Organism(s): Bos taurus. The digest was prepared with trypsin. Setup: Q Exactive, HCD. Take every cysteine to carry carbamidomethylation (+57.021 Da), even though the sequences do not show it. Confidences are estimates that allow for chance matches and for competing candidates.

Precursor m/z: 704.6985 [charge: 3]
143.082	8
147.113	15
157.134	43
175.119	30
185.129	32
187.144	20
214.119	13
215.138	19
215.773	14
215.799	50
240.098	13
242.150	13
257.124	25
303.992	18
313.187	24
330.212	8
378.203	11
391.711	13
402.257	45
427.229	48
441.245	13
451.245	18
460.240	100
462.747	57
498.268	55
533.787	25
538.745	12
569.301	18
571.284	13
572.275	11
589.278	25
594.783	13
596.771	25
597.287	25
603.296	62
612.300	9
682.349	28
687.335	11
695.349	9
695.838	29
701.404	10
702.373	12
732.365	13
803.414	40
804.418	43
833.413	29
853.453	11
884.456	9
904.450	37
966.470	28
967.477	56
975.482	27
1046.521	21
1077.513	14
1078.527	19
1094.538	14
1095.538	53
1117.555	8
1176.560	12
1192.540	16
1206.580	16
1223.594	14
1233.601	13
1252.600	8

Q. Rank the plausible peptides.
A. LAQQQAAAAAAAAAATNQQGSAK
Confidence in the match: 99%

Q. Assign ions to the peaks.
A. a2 (157.134), y9 (904.450), b2 (185.129), y8 (833.413), y10 (975.482), b3 (313.187), y11 (1046.521), b5 (569.301), y1 (147.113), b4 (441.245), y7 (732.365), b9 (853.453), y12 (1117.555)

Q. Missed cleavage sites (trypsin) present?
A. Zero.

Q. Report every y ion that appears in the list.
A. y1, y7, y8, y9, y10, y11 and y12.

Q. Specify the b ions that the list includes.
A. b2, b3, b4, b5 and b9.